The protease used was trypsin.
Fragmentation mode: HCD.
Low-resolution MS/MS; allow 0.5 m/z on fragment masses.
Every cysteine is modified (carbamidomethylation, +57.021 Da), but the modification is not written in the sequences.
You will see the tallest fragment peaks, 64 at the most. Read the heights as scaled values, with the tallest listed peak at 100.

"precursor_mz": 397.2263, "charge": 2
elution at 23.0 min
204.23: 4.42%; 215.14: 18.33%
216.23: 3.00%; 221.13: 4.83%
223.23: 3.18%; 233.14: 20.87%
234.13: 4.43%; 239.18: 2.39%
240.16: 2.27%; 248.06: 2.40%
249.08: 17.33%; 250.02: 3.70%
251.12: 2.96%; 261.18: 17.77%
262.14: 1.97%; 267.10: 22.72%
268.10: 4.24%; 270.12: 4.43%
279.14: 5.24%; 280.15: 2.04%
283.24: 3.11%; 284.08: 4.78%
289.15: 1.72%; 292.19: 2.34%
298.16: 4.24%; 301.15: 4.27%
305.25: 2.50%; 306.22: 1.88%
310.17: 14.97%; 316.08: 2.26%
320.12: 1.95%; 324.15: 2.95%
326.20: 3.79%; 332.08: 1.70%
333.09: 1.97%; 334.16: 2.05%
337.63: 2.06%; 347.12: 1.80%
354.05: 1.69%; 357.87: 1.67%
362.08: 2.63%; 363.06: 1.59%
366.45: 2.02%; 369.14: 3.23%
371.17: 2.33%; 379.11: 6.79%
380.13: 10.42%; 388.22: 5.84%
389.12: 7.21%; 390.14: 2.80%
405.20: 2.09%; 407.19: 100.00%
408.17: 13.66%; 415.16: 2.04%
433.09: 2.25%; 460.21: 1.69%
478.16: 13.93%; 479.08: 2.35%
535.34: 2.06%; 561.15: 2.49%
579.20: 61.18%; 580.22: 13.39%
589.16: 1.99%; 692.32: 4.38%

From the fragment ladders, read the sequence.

Neutral precursor mass: 792.438 Da, from m/z 397.2263 at charge 2+.

y ions, from the C-terminus, starting at water plus a proton (19.018):
y2 310.17: +291.15 = a gap that could be C(+57.02) + M, or K/Q + Y
y3 407.19: +97.02 = P
y4 478.16: +70.97 = A
y5 579.20: +101.04 = T
y6 692.32: +113.12 = L/I
Mass difference, last y ion to MH+: 101.13 = T

b fragments, read from the N-terminus, starting with one proton (1.007):
b2 215.14: +214.13 = a gap that could be D + V, or L/I + T
b3 316.08: +100.94 = T

Reading, N- to C-terminus: TLTAP[291.15 Da] (unresolved stretches are given as masses). Each L may be isoleucine.

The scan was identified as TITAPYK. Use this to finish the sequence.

YK weighs 291.158, for the gap of 291.15.
Calculated mass 792.438 Da; observed 792.438 Da.

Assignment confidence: 0.98
Marked peaks: 215.14 b2, 298.16 b3-H2O, 310.17 y2, 316.08 b3, 369.14 b4-H2O, 407.19 y3, 408.17 y3 iso1, 478.16 y4, 479.08 y4 iso1, 579.20 y5, 580.22 y5 iso1, 692.32 y6